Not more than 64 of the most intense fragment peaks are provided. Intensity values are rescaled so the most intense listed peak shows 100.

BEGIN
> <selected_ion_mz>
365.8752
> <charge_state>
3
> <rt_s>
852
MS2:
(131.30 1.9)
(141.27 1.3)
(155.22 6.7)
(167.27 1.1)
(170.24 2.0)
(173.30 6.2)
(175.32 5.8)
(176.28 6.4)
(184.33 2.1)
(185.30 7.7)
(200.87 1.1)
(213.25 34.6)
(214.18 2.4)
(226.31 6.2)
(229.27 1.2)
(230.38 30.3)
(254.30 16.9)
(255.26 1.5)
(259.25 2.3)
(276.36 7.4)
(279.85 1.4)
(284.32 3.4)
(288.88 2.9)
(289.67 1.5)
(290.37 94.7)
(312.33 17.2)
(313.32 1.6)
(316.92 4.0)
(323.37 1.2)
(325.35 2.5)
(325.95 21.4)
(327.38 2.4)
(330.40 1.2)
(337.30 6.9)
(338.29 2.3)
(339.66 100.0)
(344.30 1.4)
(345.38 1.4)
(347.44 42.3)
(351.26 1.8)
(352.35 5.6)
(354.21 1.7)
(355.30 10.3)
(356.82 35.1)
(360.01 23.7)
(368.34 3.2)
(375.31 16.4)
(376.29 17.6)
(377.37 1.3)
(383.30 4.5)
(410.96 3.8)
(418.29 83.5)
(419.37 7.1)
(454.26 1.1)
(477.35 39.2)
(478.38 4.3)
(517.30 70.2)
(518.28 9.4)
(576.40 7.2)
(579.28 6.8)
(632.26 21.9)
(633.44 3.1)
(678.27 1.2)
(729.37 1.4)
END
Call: [+229.1629]-HPDVAATR
Confidence in the match: 99%
Mods: a TMT 6/10/11-plex tag on the N-terminus
Elemental formula: C44[13C]4H79N14[15N]O14
Theoretical neutral mass: 1094.6035 Da
Precursor mass error: +0.2 ppm
Bonds covered: 7 of 7
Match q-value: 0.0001
Species: Mus musculus
Neutral mass: 1094.604 Da
Fragment assignments: {"y1": 175.32, "y2": 276.36, "y3": 347.44, "y4": 418.29, "y5": 517.30, "y6": 632.26, "y6++": 316.92, "b1++": 184.33, "b3": 579.28, "b3++": 290.37, "b4++": 339.66, "b5++": 375.31, "b6++": 410.96, "parent-H2O+++": 360.01, "y4 isotope": 419.37, "y5 isotope": 518.28, "y6 isotope": 633.44}

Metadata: This one is from Mus musculus. Digestion protease: trypsin. Note that fragmentation was by CID. Low-resolution MS/MS; allow 0.5 m/z on fragment masses.